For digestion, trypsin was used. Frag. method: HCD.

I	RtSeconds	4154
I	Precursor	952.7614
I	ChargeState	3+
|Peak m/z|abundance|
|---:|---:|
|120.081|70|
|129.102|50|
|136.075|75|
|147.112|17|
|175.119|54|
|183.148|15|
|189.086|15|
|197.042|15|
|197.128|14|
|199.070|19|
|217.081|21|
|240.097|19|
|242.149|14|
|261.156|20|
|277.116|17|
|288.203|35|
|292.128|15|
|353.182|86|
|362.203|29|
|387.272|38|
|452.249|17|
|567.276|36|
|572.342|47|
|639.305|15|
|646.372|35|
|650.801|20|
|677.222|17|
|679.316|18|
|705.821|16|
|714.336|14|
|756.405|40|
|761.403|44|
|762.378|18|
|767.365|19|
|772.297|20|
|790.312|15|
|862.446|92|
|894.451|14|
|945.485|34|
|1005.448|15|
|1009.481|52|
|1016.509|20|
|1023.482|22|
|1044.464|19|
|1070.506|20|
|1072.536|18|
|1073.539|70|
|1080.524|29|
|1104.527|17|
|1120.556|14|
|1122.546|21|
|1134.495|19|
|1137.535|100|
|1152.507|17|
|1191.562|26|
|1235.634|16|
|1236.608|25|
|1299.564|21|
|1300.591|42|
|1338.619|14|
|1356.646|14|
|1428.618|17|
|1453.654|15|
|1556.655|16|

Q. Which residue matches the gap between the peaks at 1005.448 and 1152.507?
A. The difference is 147.059, which corresponds to phenylalanine (F), residue mass 147.068.

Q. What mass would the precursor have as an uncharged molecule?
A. By the relation M = (m/z − 1.00728) × 3, M is 2855.262 Da.

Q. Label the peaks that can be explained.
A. y1 +R 175.119 | y2 +I 288.203 | y3 +V 387.272 | y5 +C[Carbamidomethyl]V 646.372 | y6 +D 761.403 | y7 +T 862.446 | y8 +M[Oxidation] 1009.481 | y9 +A 1080.524 | y10 +G 1137.535 | y11 +Y 1300.591 | y11++ 650.801 | b2 +DT 217.081 | b6 677.222 | b7 +L 790.312 | b9 +KS 1005.448 | b10 +F 1152.507 | b11 +F 1299.564 | b12 +E 1428.618 | b13 +Q 1556.655 | y8-CH4SO 945.485 | y10-CH4SO 1073.539 | y11-CH4SO 1236.608 | b2-H2O 199.070 | b7-H2O 772.297 | b10-H2O 1134.495 | b12-H2O++ 705.821 | a2 189.086 | internal FE 277.116 | internal QY 292.128 | F immonium 120.081 | Y immonium 136.075

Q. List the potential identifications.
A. DTEDDTLKSFFEQYGAM[Oxidation]TDC[Carbamidomethyl]VVIR (very strong)

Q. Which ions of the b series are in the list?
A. b2, b6, b7, b9, b10, b11, b12 and b13.